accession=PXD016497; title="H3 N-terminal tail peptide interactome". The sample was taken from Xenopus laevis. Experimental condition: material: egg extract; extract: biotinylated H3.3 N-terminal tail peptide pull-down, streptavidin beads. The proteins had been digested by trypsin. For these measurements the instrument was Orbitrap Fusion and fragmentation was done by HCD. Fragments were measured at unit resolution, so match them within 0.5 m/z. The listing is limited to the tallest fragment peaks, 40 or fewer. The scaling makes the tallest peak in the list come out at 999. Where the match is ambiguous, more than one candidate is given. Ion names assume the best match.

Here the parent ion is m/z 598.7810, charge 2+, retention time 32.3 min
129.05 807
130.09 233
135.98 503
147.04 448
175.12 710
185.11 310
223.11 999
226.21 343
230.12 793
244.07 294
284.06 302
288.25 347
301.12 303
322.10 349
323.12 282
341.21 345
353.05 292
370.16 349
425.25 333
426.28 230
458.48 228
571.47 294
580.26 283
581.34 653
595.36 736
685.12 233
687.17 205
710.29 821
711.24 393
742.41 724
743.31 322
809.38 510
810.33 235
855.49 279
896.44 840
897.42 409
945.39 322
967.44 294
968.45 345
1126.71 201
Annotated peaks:
* 175.12 = y1
* 425.25 = y3
* 595.36 = y5
* 710.29 = y6
* 809.38 = y7
* 896.44 = y8
* 967.44 = y9
* 230.12 = b2
* 301.12 = b3
* 284.06 = b3-NH3
* 370.16 = b4-H2O
* 135.98 = Imm-Y
* 711.24 = y6 13C
* 810.33 = y7 13C
* 897.42 = y8 13C
Peptide candidates:
* DNASVDGISYR | confident, 99%
PTMs: none
Error: +0.4 ppm
Explained intensity: 45%
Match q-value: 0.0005
Source protein: Nuclear pore complex protein Nup155 (nup155.L, Q7ZWL0)
Residues: 845-855
Protein's organism: Xenopus laevis
Neutral mass: 1195.547 Da
Order not shown by the fragments: D1-N2, G7-I8, S9-Y10